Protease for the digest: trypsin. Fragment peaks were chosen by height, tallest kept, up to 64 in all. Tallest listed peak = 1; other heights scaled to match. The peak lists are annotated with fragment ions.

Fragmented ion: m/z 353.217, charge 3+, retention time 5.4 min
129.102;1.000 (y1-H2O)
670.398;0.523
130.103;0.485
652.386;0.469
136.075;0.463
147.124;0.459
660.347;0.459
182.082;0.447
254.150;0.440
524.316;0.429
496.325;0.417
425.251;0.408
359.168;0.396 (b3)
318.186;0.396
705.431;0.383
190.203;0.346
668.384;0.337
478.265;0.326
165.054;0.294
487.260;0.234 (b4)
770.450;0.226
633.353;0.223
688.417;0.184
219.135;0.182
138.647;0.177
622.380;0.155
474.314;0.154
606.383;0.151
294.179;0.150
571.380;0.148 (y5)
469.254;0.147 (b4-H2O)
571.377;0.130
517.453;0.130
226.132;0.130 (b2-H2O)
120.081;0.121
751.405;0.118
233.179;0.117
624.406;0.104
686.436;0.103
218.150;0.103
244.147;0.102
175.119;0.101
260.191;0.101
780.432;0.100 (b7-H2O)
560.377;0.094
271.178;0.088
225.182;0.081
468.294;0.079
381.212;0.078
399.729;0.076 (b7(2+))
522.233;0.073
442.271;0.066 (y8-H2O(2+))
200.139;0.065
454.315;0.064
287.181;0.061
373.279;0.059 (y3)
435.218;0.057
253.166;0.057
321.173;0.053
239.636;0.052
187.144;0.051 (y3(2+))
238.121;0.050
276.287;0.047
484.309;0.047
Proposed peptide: RSDKPTLIK - very likely
Modifications: none; Chemical formula: C46H84N14O14; Theoretical neutral mass: 1056.6291 Da; Bonds covered: 4 of 8; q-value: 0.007; Precursor neutral mass: 1056.629 Da; Stretches of unproven order: R1-D3, P5-T6, I8-K9